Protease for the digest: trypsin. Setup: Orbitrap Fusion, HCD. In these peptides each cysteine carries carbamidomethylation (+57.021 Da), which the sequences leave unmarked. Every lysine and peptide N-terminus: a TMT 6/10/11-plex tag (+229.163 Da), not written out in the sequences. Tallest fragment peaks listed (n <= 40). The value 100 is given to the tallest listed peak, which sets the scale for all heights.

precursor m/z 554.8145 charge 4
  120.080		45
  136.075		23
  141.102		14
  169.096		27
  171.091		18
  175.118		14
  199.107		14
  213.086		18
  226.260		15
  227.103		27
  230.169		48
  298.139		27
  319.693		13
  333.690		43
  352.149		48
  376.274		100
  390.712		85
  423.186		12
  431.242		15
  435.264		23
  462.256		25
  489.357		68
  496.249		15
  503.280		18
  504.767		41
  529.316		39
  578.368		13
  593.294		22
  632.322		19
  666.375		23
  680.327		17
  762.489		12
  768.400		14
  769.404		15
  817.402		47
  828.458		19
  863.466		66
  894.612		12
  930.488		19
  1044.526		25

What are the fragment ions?
cleaved tag: 230.17
int. PEA: 298.14
y(1): 376.27
y(2): 489.36
b(2): 503.28
y(8)-H2O²⁺: 529.32
b(3): 632.32
y(5): 762.49
b(5): 817.40
b(6): 930.49
b(7): 1044.53

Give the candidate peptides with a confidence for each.
LCEQGINPEALSSVIK (near certain, 99%)